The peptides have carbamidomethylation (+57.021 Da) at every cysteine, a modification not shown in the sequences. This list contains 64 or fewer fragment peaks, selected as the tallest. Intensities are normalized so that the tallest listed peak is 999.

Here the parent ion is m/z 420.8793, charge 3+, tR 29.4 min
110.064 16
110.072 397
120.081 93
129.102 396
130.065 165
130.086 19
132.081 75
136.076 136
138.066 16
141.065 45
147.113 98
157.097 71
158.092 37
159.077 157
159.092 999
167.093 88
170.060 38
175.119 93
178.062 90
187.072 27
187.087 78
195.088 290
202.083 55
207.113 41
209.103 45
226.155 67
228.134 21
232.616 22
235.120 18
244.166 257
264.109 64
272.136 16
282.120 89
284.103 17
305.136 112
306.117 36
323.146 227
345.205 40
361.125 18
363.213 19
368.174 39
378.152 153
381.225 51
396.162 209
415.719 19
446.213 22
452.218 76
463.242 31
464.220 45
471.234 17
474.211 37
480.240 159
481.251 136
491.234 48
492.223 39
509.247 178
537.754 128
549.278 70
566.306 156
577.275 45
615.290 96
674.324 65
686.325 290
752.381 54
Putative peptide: GHSNIWNAHPK
Confidence: confident
Could also be: none found
Modified residues: none | Chemical formula: C56H81N19O15 | Precursor error: +0.1 ppm | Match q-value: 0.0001 | Neutral mass: 1259.616 Da | Residues whose order the peaks leave open: G1-H2, N7-A8
Annotated peaks:
y1+	147.113
y2+	244.166
y3+	381.225
y5+	566.306
y6+	752.381
b2+	195.088
b3+	282.120
b4+	396.162
b5+	509.247
y1-H2O+	129.102
y1-NH3+	130.086
y2-H2O+	226.155
y3-H2O+	363.213
y5-NH3+	549.278
b3-H2O+	264.109
b4-H2O+	378.152
b5-H2O+	491.234
b5-NH3+	492.223
a2+	167.093
a5+	481.251
int. SN	202.083
int. AH	209.103
int. NI	228.134
int. HP	235.120
int. NAH	323.146
H immonium	110.072
W immonium	159.092

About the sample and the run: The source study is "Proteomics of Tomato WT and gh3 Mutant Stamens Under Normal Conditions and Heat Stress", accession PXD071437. Taxon: Solanum lycopersicum. The sample: strain: Micro-Tom; material: stamens from 10 mm floral buds. The proteins were cleaved with trypsin. Instrument | Q Exactive.